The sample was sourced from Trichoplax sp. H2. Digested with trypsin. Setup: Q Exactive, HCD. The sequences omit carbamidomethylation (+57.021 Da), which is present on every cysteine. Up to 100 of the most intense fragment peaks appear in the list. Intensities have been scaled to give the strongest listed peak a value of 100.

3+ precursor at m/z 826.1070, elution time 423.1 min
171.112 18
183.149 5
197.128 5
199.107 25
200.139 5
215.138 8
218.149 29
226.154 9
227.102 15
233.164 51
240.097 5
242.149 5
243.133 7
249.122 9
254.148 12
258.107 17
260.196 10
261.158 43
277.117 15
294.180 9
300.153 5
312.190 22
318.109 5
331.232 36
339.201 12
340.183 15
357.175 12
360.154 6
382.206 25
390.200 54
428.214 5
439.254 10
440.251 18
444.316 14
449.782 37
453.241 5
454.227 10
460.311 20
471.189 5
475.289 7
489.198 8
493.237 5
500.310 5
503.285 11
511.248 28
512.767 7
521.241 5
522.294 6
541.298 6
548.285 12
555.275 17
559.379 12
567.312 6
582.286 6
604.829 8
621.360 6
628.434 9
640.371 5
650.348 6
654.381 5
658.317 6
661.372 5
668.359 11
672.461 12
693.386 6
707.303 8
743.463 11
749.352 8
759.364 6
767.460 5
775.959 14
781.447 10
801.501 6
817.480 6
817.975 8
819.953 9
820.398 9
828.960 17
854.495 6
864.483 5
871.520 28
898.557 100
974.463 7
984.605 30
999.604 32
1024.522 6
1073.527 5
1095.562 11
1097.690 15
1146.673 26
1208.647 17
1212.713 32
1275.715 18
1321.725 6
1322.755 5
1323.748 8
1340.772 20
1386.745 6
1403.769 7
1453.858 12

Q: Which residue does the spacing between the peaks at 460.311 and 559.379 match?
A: The spacing of 99.068 matches valine (V), whose residue mass is 99.068.

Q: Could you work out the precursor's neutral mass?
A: 2475.299 Da, found by subtracting 1.00728 from the m/z and multiplying the difference by 3.

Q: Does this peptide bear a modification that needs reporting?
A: No, nothing to report.

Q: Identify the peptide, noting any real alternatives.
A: {"LFEIMDAPGVQEFTPEIVSLLK": "99%"}

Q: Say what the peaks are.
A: [(233.16, "a2"), (254.15, "int(PGV)"), (260.20, "y2"), (261.16, "b2"), (318.11, "int(MDA)"), (340.18, "int(PEI)"), (357.18, "int(VQE)"), (382.21, "int(PGVQ)"), (390.20, "b3"), (439.25, "int(PEIV)"), (449.78, "y8++"), (460.31, "y4"), (475.29, "a4"), (489.20, "int(EIMD)"), (500.31, "y9++"), (503.29, "b4"), (511.25, "int(PGVQE)"), (521.24, "int(FEIM)"), (559.38, "y5"), (658.32, "int(PGVQEF)"), (672.46, "y6"), (693.39, "y12-H2O++"), (749.35, "b6"), (801.50, "y7"), (819.95, "y15-H2O++"), (828.96, "y15++"), (864.48, "y16++"), (898.56, "y8"), (974.46, "b9"), (999.60, "y9"), (1073.53, "b10"), (1146.67, "y10"), (1275.72, "y11"), (1386.75, "y12-NH3"), (1403.77, "y12")]

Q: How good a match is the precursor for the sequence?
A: That is an error of +0.8 ppm, since the calculated m/z is 826.1063.

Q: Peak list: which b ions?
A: b2, b3, b4, b6, b9 and b10.

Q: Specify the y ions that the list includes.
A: y2, y4, y5, y6, y7, y8, y9, y10, y11, y12, y15 and y16.

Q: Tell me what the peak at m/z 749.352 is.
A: m/z 749.352 = b6; the first 6 residues (LFEIMD), charge 1+.